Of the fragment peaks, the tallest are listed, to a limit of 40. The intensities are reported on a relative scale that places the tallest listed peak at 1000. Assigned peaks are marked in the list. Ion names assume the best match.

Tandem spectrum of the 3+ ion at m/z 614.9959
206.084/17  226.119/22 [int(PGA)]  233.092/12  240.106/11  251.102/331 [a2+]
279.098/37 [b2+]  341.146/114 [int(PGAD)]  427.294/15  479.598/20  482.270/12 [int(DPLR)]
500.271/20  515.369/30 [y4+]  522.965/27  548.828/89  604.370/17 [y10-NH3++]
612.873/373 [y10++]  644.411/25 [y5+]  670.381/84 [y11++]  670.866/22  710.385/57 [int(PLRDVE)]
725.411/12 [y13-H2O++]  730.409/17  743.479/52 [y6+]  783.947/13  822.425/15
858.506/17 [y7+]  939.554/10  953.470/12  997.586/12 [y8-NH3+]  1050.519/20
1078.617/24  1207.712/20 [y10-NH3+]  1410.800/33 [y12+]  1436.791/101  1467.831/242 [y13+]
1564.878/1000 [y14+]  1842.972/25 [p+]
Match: DYPGADPLRDVEVLRK [confident]
Molecular formula: C81H131N23O26
Monoisotopic mass: 1841.9636 Da
Mass error: +1.3 ppm
Measured neutral mass: 1841.966 Da

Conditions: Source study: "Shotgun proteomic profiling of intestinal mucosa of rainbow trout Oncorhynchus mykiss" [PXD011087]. Sample: Oncorhynchus mykiss. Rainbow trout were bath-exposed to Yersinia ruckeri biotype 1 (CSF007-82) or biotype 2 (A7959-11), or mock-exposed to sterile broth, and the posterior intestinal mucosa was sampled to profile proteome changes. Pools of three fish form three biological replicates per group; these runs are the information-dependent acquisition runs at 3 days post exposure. The sample: material: posterior intestinal mucosa; treatment: Yersinia ruckeri biotype 2 (A7959-11) bath exposure; time: 3 days post exposure; extract: FASP tryptic digest. The peptides come from proteins digested with trypsin. The mass spectrometer was TripleTOF 5600.